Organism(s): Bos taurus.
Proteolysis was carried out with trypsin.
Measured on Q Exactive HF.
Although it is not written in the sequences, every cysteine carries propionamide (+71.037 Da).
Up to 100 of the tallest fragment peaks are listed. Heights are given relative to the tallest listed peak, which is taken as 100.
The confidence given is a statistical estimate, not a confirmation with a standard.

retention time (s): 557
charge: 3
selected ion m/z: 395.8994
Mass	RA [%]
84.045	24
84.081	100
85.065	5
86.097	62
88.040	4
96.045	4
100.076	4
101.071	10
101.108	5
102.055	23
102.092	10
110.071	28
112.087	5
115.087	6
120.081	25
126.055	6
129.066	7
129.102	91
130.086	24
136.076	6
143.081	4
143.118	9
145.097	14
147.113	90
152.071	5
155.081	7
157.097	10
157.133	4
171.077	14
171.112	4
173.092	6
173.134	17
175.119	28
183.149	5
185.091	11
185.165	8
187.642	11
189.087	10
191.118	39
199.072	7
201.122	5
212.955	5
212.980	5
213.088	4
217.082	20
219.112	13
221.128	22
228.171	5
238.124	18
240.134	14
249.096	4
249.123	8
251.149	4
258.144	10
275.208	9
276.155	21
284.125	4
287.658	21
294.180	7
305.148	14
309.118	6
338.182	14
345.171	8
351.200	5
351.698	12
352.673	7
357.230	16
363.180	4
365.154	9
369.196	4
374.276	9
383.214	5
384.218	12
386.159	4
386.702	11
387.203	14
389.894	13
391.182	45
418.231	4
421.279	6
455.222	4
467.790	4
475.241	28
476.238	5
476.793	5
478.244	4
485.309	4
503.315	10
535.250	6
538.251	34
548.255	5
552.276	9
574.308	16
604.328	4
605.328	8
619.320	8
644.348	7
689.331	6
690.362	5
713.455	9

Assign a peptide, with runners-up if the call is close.
ESQKPLEVKK, 0.99

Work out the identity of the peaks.
84.081: immonium K-NH3; 129.102: y1-H2O; 147.113: y1; 86.097: immonium L/I; 84.045: immonium E-H2O; 130.086: y1-NH3; 102.055: a1; 217.082: b2; 357.230: y6 2+; 389.894: p-H2O 3+; 187.642: y3 2+; 503.315: y4; 189.087: a2; 101.071: immonium Q; 713.455: y6; 275.208: y2; 552.276: b5-H2O; 374.276: y3; 199.072: b2-H2O; 421.279: y7 2+; 476.793: y8-NH3 2+; 101.108: immonium K; 455.222: b4-H2O; 485.309: y8 2+